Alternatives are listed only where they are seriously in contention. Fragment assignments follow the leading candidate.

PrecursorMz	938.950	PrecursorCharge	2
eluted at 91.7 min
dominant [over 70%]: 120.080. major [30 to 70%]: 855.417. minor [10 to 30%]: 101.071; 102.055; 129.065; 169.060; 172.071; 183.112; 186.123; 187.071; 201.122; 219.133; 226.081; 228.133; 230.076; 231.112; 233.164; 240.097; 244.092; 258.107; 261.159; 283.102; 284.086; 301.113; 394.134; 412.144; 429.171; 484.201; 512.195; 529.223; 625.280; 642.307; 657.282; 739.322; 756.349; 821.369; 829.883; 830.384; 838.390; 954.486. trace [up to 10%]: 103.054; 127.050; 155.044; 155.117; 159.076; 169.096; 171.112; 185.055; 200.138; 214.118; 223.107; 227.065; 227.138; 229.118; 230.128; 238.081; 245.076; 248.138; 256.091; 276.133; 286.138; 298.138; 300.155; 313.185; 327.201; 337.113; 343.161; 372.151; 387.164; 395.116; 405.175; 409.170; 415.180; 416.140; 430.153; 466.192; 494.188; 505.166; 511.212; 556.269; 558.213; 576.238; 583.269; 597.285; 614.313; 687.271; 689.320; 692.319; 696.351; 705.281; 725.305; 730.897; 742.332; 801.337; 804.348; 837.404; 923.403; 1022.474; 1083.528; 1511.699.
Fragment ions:
- 219.133: y2
- 923.403: y8
- 1022.474: y9
- 171.112: b2
- 300.155: b3
- 415.180: b4
- 529.223: b5
- 642.307: b6
- 756.349: b7
- 855.417: b8
- 954.486: b9
- 1083.528: b10
- 1511.699: b14
- 201.122: y2-H2O
- 511.212: b5-H2O
- 512.195: b5-NH3
- 625.280: b6-NH3
- 739.322: b7-NH3
- 837.404: b8-H2O
- 838.390: b8-NH3
- 614.313: a6
- 283.102: int EGN-H2O
- 286.138: int VEG
- 301.113: int EGN
- 313.185: int NVV
- 327.201: int INV
- 343.161: int DNI
- 372.151: int NEQ
- 387.164: int EQF-H2O
- 405.175: int EQF
- 416.140: int GEDN
- 429.171: int GNEQ
- 430.153: int EGNE
- 101.071: immonium Q
- 102.055: immonium E
- 120.080: immonium F
Possible peptides: {"LGEDNINVVEGNEQFIS": "high, 99%"}
PTMs: none
Chemical formula: C80H125N21O31
Calculated mass: 1875.8850 Da
Backbone bonds with an ion: 11 of 16
Protein: Serine protease 1 (PRSS1, P00760)
Organism: Bos taurus
Precursor neutral mass: 1875.885 Da
Peptide ends: one end was not made by the enzyme
Order not fixed by the main ion series: L1-G2, G11-Q14, I16-S17

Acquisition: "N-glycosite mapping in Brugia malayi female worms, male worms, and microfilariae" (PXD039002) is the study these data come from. The sample was taken from Brugia malayi. Experimental condition: material: microfilariae; time: microfilariae; treatment: PNGase F deglycosylation in 18O water; extract: total tryptic peptides (no enrichment). The enzyme used for digestion was trypsin. Fragmentation: HCD; instrument: Q Exactive.